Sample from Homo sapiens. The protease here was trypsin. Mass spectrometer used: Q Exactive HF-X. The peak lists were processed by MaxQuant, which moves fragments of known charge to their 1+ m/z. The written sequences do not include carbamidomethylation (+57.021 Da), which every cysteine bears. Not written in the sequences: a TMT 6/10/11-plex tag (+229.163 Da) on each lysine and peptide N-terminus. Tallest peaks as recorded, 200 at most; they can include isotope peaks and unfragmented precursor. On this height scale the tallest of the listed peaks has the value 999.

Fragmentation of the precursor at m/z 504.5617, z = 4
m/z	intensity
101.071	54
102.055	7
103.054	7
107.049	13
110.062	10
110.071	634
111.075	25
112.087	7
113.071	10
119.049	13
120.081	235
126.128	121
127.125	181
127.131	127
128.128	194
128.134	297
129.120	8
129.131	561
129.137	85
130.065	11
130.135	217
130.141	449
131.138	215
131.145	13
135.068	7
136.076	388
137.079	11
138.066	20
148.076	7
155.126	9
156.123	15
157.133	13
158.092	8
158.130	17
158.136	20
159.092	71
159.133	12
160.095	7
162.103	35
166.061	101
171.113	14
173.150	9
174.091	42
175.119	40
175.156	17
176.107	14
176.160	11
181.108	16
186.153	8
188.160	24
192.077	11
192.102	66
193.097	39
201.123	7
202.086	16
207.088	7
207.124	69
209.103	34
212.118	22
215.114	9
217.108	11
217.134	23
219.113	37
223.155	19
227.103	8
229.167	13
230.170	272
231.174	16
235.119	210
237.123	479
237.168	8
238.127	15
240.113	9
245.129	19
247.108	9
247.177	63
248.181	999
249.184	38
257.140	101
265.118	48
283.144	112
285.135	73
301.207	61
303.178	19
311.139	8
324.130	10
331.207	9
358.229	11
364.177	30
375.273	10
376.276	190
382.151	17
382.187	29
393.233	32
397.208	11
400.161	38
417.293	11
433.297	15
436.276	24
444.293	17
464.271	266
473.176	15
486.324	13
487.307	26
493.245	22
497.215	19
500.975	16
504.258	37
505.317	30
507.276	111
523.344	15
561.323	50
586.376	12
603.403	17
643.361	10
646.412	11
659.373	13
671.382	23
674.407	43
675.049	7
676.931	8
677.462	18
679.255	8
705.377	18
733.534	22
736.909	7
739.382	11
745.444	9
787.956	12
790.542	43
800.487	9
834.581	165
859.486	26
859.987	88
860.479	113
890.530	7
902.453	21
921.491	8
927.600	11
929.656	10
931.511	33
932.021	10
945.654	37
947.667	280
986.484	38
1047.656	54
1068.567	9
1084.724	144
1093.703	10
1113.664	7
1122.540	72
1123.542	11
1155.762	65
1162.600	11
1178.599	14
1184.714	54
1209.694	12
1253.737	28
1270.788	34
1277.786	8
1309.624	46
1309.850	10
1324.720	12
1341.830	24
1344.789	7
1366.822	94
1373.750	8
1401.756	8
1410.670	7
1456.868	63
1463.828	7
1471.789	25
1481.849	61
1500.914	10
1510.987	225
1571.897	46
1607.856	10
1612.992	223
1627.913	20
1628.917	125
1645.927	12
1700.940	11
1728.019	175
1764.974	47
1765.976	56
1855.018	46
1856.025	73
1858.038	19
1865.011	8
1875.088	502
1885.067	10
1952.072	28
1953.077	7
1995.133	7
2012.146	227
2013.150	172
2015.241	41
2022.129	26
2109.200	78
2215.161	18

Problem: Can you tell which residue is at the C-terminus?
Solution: That is lysine (K).

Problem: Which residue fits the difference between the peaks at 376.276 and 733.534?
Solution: Gap 357.258: lysine (K) with a TMT 6/10/11-plex tag, residue mass 357.258.

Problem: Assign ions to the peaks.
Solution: y(1) +K = 376.276, y(2) +K = 733.534, y(3) +T = 834.581, y(4) +L = 947.667, y(5) +H = 1084.724, y(6) +A = 1155.762, y(7) +D = 1270.788, y(8) +A = 1341.830, b(1) +A = 301.207, b(2) +Y = 464.271, b(3) +P = 561.323, b(4) +L = 674.407, b(5) +A = 745.444, b(6) +D = 860.479, b(7) +A = 931.511, b(8) +H = 1068.567, y(4)-H2O = 929.656, a(2) = 436.276, a(4) = 646.412, int. DAH = 324.130, int. PLAD = 397.208, imm H = 110.071, imm Y = 136.076, intact tag = 230.170, reporter ion = 126.128, reporter ion = 127.125, reporter ion = 127.131, reporter ion = 128.128, reporter ion = 128.134, reporter ion = 129.131, reporter ion = 129.137, reporter ion = 130.135, reporter ion = 130.141, reporter ion = 131.138, reporter ion = 131.145, imm H isotope = 111.075, imm Y isotope = 137.079, intact tag isotope = 231.174

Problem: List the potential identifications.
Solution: AYPLADAHLTKK (confidence 99%)

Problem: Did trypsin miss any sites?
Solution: 1 in total, after K11.

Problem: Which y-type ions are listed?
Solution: y1, y2, y3, y4, y5, y6, y7 and y8.